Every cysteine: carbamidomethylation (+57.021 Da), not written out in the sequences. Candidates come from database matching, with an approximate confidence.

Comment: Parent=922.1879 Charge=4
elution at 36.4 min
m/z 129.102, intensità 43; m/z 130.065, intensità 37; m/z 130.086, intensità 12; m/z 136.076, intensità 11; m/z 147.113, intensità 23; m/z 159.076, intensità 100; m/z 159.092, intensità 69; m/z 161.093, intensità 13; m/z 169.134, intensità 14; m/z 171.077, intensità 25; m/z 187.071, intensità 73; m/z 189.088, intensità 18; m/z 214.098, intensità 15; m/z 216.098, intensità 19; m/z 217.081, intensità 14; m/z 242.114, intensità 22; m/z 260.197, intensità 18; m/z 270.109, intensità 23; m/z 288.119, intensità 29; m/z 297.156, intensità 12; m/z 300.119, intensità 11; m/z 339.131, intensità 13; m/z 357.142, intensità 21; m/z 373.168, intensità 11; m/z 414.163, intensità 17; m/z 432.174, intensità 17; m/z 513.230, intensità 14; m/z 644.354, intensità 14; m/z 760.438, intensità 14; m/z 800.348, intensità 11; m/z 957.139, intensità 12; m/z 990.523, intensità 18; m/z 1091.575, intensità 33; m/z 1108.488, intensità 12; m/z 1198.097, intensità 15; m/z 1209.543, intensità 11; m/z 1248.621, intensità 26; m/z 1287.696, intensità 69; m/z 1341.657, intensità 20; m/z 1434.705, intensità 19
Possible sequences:
1. DATSENTVWWTSEEYKNDNKPVTTETWNVLK: 90%
Mods: none | Bonds covered: 12 of 30 | Precursor neutral mass: 3684.722 Da | Order not fixed by the main ion series: D1-A2, S4-V8, S12-K20, P21-V22, T24-E25, T26-V29
Assigned peaks: a2 at 159.076; b2 at 187.071; Imm-W at 159.092; y11 at 1287.696; y1-H2O at 129.102; y9 at 1091.575; b3 at 288.119; y21²⁺ at 1248.621; TS-H2O internal at 171.077; b3-H2O at 270.109; y1 at 147.113; b4-H2O at 357.142; y22²⁺ at 1341.657; NT internal at 216.098; y23²⁺ at 1434.705; y2 at 260.197; y8 at 990.523; TS internal at 189.088; TSEN internal at 432.174; y20²⁺ at 1198.097; y11²⁺ at 644.354; SE internal at 217.081; y6 at 760.438; TS-CO internal at 161.093; y1-NH3 at 130.086; WW internal at 373.168; b20³⁺ at 800.348; Imm-Y at 136.076

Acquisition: Protease used: trypsin. MS instrument: Q Exactive HF | fragmentation: HCD.